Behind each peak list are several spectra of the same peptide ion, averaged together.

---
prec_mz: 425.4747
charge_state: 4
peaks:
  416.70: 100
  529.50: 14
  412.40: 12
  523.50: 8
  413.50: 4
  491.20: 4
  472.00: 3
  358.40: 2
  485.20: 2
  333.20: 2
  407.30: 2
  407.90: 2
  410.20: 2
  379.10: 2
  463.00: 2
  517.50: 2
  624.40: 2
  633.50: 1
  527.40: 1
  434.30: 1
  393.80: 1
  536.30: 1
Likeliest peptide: IDRENEVKPPSTTGR (prob. 0.99)
Modified residues: none; Elemental formula: C70H119N23O26; Taxon: Schizosaccharomyces pombe; Residues the ladder does not order: D2-E6, V7-K8, P9-T12, T13-R15
Fragment assignments:
- 416.70: b11-H2O+++
- 529.50: y14+++
- 472.00: y9++
- 358.40: y7++
- 333.20: y3

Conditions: The sample under study is from Schizosaccharomyces pombe. The fragments were produced by CID. Expect fragment mass errors of up to 0.5 m/z.